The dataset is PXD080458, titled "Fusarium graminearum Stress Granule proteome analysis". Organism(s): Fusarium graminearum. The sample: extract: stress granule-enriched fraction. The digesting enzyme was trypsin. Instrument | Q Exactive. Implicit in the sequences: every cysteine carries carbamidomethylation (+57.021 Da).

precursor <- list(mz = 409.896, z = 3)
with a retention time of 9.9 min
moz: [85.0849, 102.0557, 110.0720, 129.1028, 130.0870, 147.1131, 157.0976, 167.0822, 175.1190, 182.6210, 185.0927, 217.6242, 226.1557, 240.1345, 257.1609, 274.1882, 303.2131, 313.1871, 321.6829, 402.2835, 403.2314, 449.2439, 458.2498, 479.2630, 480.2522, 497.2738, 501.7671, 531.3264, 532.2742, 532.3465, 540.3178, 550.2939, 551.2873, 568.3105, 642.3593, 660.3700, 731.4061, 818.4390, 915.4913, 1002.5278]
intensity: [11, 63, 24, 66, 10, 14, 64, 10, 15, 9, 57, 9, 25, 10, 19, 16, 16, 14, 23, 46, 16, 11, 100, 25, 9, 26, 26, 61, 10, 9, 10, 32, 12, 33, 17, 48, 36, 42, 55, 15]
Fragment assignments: 147.1131 [y1], 303.2131 [y2], 402.2835 [y3], 531.3264 [y4], 660.3700 [y5], 731.4061 [y6], 818.4390 [y7], 915.4913 [y8], 458.2498 [y8(2+)], 1002.5278 [y9], 501.7671 [y9(2+)], 550.2939 [y10(2+)], 226.1557 [b2], 313.1871 [b3], 157.0976 [b3(2+)], 497.2738 [b5], 568.3105 [b6], 129.1028 [y1-18], 130.0870 [y1-17], 257.1609 [y4-18(2+)], 642.3593 [y5-18], 321.6829 [y5-18(2+)], 449.2439 [y8-18(2+)], 479.2630 [b5-18], 240.1345 [b5-18(2+)], 551.2873 [b6-17], 540.3178 [a6], 167.0822 [int. PS-18], 185.0927 [int. PS], 102.0557 [imm. E]
Best candidate: KPSPSAEEVRK [secure]
Modified residues: none; Theoretical neutral mass: 1226.6619 Da; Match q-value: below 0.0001; Neutral mass: 1226.666 Da; Residues whose order the peaks leave open: none